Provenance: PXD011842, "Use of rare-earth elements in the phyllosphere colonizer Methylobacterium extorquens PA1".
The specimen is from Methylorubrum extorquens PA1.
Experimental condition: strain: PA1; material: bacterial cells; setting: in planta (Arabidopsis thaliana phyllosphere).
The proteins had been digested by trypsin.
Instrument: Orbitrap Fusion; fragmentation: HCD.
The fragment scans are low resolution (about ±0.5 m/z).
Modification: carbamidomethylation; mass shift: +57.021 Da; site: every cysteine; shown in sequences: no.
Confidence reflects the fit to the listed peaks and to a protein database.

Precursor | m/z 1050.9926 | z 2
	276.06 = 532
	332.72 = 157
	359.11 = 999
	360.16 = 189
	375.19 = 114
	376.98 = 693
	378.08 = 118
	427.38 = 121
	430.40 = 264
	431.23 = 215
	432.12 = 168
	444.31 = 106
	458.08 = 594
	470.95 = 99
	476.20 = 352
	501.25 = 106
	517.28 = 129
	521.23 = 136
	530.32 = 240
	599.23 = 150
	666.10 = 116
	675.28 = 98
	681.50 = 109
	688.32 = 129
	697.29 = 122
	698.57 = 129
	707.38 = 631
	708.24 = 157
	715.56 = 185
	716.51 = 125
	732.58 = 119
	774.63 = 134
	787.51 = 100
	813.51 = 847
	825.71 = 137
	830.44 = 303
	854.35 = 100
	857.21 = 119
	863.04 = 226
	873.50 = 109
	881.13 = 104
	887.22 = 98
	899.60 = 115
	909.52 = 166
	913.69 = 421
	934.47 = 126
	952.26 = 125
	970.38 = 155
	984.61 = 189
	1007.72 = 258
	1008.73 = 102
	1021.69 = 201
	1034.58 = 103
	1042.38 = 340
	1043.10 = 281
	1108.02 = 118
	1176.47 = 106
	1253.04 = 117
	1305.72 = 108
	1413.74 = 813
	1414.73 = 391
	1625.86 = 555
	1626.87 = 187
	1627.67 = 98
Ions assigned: y4 at 444.31, y6 +RD at 715.56, y7 +D at 830.44, y12 at 1413.74, y12²⁺ at 707.38, y14 +PD at 1625.86, y15²⁺ +V at 863.04, y16²⁺ +T at 913.69, b2 +CD at 276.06, b3 +T at 376.98, b4 +V at 476.20, b6 +PD at 688.32, y4-NH3 at 427.38, b3-H2O at 359.11, y14²⁺ or y7-NH3 at 813.51, precursor-H2O²⁺ at 1042.38, b3-H2O isotope at 360.16, b3 isotope at 378.08, y12 isotope at 1414.73, y14 isotope at 1626.87
Sequences that fit:
1. CDTVPDPEIEDDRDAIIK (confidence 0.90)
Modifications: only the fixed ones
Molecular formula: C87H141N23O35S
Theoretical neutral mass: 2099.9681 Da
Intensity explained: 55%
Observed mass: 2099.971 Da